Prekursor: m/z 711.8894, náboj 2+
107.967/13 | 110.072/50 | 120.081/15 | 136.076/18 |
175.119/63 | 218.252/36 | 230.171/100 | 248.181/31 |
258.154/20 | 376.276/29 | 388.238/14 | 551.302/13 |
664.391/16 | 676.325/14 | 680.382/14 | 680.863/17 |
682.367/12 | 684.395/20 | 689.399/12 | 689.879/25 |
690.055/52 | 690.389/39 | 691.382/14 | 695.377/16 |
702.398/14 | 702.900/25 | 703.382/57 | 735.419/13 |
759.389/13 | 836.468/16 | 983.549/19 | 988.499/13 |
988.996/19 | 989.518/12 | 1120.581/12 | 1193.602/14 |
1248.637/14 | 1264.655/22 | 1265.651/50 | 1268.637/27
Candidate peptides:
- (tmt)-GTYLATFHQR - 99%
Modified residues: a TMT 6/10/11-plex tag on the N-terminus | Monoisotopic mass: 1421.7618 Da | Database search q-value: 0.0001 | Measured neutral mass: 1421.764 Da
Peak assignments: {"y1": 175.12, "y6": 759.39, "b2": 388.24, "b3": 551.30, "b4": 664.39, "b5": 735.42, "b6": 836.47, "b7": 983.55, "b8": 1120.58, "b9": 1248.64, "parent-NH3^2+": 703.38, "imm. H": 110.07, "imm. F": 120.08, "imm. Y": 136.08, "intact tag": 230.17}

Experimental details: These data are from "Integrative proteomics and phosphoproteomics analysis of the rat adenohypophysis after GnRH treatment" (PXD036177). The biological material was derived from Rattus norvegicus. Conditions of this sample: material: adenohypophysis; multiplexed conditions: negative control and GnRH (gonadorelin) treated. Protein digestion was performed with trypsin. Precursors were fragmented using HCD; instrument: Q Exactive HF.